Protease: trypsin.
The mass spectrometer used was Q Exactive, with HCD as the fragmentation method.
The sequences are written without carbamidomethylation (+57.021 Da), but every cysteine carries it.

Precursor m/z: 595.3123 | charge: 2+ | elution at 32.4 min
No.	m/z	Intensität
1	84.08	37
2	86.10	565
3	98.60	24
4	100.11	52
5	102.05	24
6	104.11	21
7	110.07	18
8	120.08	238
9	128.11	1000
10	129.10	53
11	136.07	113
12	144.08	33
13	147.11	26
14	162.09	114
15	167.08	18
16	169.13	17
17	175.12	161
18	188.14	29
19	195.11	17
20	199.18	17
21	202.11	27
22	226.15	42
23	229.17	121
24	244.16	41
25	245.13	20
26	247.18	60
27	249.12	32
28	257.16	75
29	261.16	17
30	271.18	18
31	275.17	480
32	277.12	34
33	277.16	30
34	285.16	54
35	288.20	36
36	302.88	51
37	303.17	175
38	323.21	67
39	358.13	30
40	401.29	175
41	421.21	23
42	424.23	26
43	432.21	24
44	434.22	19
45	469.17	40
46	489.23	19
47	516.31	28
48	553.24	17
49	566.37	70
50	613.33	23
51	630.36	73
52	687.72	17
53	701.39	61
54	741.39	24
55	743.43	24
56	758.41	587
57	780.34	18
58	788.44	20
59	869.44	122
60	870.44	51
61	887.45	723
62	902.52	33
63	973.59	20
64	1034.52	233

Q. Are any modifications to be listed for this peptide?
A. Yes (acetylation on the N-terminus).

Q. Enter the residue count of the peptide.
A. Number of residues: 10.

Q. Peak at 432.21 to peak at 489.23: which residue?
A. The separation is 57.02, consistent with glycine (G) at residue mass 57.02.

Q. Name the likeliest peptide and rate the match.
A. [Acetyl]-IFEGANDILR (highly likely, 85%); else anything else (less likely, 15%)

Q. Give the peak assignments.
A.
y1	175.12
y2	288.20
y3	401.29
y4	516.31
y5	630.36
y6	701.39
y7	758.41
y8	887.45
y9	1034.52
b2	303.17
b3	432.21
b4	489.23
y2-NH3	271.18
y5-NH3	613.33
y7-NH3	741.39
y8-H2O	869.44
y8-NH3	870.44
b2-H2O	285.16
a1	128.11
a2	275.17
internal-FE-CO	249.12
internal-FE	277.12
internal-GAND	358.13
immonium L/I	86.10
immonium E	102.05
immonium F	120.08

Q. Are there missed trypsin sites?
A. No.

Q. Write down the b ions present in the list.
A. b2, b3 and b4.

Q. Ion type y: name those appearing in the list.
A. y1, y2, y3, y4, y5, y6, y7, y8 and y9.